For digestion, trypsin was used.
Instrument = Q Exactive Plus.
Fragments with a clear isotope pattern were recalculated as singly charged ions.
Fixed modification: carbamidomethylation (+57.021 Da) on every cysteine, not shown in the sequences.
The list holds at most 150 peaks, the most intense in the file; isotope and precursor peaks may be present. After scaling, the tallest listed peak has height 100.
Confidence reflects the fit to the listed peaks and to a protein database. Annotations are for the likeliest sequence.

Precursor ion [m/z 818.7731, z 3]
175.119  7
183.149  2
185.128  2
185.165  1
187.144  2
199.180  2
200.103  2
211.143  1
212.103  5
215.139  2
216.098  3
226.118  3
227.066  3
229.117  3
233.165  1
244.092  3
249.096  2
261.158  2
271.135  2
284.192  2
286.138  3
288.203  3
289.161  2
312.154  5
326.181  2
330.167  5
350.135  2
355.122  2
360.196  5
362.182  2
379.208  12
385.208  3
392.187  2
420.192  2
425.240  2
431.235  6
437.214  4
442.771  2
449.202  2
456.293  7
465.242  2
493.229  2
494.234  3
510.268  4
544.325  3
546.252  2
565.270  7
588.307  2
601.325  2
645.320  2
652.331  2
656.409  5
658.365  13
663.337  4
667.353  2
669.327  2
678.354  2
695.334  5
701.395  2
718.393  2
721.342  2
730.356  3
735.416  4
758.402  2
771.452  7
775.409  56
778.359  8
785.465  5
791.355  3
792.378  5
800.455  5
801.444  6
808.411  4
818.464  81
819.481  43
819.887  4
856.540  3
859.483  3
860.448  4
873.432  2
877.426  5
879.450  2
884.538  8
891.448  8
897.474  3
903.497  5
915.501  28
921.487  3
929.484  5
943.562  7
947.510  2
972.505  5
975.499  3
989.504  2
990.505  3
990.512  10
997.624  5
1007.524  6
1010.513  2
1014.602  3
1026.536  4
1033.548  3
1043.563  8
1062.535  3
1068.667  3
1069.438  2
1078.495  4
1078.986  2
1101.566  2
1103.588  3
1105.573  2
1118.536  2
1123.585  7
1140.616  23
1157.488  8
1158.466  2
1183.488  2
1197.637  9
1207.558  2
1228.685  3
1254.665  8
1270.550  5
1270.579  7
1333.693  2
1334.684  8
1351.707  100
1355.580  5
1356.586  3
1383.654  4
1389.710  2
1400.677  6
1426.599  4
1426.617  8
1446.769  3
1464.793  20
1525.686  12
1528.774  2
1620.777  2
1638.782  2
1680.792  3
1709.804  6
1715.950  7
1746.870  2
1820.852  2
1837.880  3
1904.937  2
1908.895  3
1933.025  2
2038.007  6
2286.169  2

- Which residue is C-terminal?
  Arginine (R).

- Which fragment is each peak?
  175.119	y1
289.161	y2
360.196	y3
431.235	y4
544.325	y5
658.365	y6
771.452	y7
915.501	y9
1043.563	y10
1140.616	y11
1197.637	y12
1254.665	y13
1351.707	y14
1464.793	y15
229.117	b2
330.167	b3
721.342	b6
792.378	b7
891.448	b8
990.512	b9
1103.588	b10
1026.536	y10-NH3
1123.585	y11-NH3
1333.693	y14-H2O
1334.684	y14-NH3
667.353	y14-H2O++
1446.769	y15-H2O
1715.950	y18-H2O
312.154	b3-H2O
425.240	b4-H2O
588.307	b5-H2O
873.432	b8-H2O
972.505	b9-H2O
183.149	int LP-CO
185.128	int LA
187.144	int TL-CO
211.143	int LP
212.103	int PGG
215.139	int TL
226.118	int PQ
286.138	int DAV
350.135	int YDA
385.208	int DAVV
437.214	int PGGPQ
449.202	int YDAV
493.229	int DTLY
494.234	int PGGPQG

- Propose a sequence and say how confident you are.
    IDTLYDAVVLPGGPQGSINLAANR (0.99)

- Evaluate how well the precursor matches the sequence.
  Compared with the calculated m/z (818.7711), the error amounts to +2.5 ppm.

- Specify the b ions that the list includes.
  b2, b3, b6, b7, b8, b9 and b10.

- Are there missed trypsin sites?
  No, none.